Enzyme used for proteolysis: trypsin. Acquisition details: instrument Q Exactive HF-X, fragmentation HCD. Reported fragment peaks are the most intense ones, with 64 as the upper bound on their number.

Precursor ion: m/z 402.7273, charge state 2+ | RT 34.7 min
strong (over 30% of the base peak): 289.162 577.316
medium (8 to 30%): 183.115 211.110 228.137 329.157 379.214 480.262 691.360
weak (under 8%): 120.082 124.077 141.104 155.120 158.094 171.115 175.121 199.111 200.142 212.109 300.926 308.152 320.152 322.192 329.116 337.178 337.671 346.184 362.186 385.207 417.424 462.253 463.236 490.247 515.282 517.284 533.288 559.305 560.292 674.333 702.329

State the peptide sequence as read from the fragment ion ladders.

Given a precursor m/z of 402.7273 and a charge of 2+, the neutral mass equals 803.440 Da.

Stepping through the y ions from the C-terminus, beginning from water plus a proton (19.018):
y1 175.121: +156.103 = R
y2 322.192: +147.071 = F
y3 379.214: +57.022 = G
y4 480.262: +101.048 = T
y5 577.316: +97.054 = P
y6 691.360: +114.044 = N
Spacing between the final y ion and MH+: 113.09 = L/I

The match is INPTGFR (calculated mass 803.429 Da). Caveat: nothing in these steps tells L from I.

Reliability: 0.99
Assigned peaks: immonium F 120.082, y(1)-NH3 158.094, int. PT-CO 171.115, y(1) 175.121, int. PT 199.111, a(2) 200.142, b(2)-NH3 211.110, b(2) 228.137, y(5)²⁺ 289.162, y(2) 322.192, y(6)-H2O²⁺ 337.178, y(6)-NH3²⁺ 337.671, y(6)²⁺ 346.184, y(3)-NH3 362.186, y(3) 379.214, y(4)-H2O 462.253, y(4)-NH3 463.236, y(4) 480.262, y(5)-H2O 559.305, y(5)-NH3 560.292, y(5) 577.316, y(6)-NH3 674.333, y(6) 691.360